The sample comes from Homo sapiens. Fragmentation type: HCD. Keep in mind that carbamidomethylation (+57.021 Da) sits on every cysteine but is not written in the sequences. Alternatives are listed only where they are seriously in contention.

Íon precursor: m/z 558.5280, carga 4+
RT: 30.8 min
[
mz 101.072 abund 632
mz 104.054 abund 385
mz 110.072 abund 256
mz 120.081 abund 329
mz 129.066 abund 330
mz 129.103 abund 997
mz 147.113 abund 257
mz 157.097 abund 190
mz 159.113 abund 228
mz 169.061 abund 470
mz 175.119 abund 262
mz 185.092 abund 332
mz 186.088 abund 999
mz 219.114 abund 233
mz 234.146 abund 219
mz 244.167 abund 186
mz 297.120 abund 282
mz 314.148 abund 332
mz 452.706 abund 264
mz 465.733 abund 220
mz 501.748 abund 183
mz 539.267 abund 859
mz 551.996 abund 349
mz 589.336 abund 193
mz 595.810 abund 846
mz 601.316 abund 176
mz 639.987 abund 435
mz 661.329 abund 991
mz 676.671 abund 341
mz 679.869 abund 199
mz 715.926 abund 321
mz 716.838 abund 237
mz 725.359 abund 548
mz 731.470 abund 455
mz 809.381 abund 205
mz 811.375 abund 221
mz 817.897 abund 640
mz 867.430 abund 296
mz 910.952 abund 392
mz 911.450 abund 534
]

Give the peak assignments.
y1 +R 175.119 | y7^2+ 465.733 | y8^2+ +F 539.267 | y9^2+ +I 595.810 | y10^2+ +M 661.329 | y11^2+ +Q 725.359 | y13^2+ +GQ 817.897 | y14^2+ +V 867.430 | y15^2+ +S 910.952 | y16^3+ +P 639.987 | b2 +GQ 186.088 | b3 +Q 314.148 | y11-NH3^2+ 716.838 | y13-NH3^2+ 809.381 | b2-NH3 169.061 | b3-NH3 297.120 | int. VG-CO 129.103 | int. VG 157.097 | int. PS 185.092 | immonium Q 101.072 | immonium M 104.054 | immonium H 110.072 | immonium F 120.081 | y15^2+ M+1 911.450

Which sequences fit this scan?
GQQPSVGQQMIFEEHGFRR (99%)

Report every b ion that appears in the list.
b2 and b3.